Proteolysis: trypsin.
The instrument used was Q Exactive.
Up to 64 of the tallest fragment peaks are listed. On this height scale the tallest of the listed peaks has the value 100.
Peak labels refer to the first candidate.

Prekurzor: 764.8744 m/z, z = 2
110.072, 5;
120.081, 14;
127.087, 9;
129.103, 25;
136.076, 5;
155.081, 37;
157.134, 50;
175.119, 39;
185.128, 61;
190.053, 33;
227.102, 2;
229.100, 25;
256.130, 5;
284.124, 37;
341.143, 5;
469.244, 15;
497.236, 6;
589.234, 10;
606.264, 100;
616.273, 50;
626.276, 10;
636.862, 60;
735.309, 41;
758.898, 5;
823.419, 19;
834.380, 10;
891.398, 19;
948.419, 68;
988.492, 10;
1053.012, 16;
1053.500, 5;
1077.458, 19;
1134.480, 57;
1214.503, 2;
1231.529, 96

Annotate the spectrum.
127.09 [int PG-CO], 155.08 [int PG], 157.13 [a2], 175.12 [y1], 185.13 [b2], 227.10 [int EP], 284.12 [int PGE], 341.14 [int PGEG], 497.24 [int PGEGGV], 589.23 [y5-NH3], 606.26 [y5], 616.27 [y12^2], 735.31 [y6], 834.38 [y7], 891.40 [y8], 948.42 [y9], 1077.46 [y10], 1134.48 [y11], 1214.50 [y12-NH3], 1231.53 [y12]

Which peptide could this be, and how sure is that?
{"ALLPGEGGVEPC(+57.02)SSR": "high, 99%"}

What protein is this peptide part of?
Protein NRT1/ PTR FAMILY 5.16 (NPF5.16, Q9SK96), residues 301 to 315.

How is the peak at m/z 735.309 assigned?
The signal at m/z 735.309 corresponds to y6, namely the last 6 residues (EPCSSR), charge 1+.